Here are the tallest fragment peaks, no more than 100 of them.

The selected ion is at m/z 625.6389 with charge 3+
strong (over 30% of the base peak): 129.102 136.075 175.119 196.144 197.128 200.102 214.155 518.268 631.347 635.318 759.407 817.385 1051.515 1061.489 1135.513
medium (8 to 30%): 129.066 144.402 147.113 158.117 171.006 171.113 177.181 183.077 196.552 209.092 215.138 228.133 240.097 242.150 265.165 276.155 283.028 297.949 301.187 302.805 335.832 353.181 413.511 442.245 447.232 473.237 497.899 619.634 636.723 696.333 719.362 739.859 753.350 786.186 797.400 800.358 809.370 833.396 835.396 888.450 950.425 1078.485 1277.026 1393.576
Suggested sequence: QIQNSSRPEAETMVER (prob. 90%)
Elemental formula: C75H127N25O29S
Theoretical neutral mass: 1873.8952 Da
Mass error: -0.2 ppm
Matched intensity: 25%
Backbone bonds with an ion: 7 of 15
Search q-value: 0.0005
Protein match: Golgin A4 (GOLGA4, A0A671YR02)
Location: 1717-1732
Neutral mass: 1873.895 Da
Residues the ladder does not order: Q1-I2, S5-R7, P8-E9, A10-E11, T12-E15
Fragment assignments:
* 175.119 = y1
* 635.318 = y5
* 835.396 = y7
* 1061.489 = y9
* 696.333 = y12 2+
* 753.350 = y13 2+
* 817.385 = y14 2+
* 242.150 = b2
* 353.181 = b3-NH3
* 447.232 = b8-H2O 2+
* 214.155 = a2
* 619.634 = prec-H2O 3+
Likely interfering peptide: AQYEQIAANSR (2+), giving b2 200.102, y5 518.268, y6 631.347, y7 759.407, y8 888.450, y9 1051.515

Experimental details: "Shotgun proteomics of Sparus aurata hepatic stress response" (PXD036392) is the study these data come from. Sampled organism(s): Sparus aurata. The protease used was trypsin. Instrument of acquisition: Q Exactive.